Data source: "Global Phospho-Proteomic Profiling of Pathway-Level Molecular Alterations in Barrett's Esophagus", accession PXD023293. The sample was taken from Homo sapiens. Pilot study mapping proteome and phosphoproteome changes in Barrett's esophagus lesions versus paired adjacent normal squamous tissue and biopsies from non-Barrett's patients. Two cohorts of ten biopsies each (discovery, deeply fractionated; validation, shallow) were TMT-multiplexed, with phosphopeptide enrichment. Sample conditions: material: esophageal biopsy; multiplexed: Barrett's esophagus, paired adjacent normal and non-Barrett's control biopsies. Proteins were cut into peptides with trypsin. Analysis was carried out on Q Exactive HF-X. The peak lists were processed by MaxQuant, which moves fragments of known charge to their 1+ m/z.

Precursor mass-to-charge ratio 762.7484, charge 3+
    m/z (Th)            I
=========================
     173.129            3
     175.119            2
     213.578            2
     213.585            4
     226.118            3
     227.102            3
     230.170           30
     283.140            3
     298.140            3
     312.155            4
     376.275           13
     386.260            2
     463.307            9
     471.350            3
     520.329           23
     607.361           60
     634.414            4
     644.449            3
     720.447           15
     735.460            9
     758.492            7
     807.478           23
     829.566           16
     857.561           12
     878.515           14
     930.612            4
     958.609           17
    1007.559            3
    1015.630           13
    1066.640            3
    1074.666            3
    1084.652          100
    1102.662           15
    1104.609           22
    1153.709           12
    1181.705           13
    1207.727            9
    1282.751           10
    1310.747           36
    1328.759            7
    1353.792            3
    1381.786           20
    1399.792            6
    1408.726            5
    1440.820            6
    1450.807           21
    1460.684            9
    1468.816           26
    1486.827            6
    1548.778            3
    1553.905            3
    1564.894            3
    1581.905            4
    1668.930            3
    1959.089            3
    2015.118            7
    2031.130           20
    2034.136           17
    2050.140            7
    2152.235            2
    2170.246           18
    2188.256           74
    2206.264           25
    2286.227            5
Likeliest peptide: [TMT6plex]-DADSSISVLEIHSQK[TMT6plex]AQ (prob. 55%)
Peak annotations: 230.170 is cleaved tag, 1381.786 is y10, 1450.807 is y11-H2O, 1468.816 is y11, 1581.905 is y12, 1668.930 is y13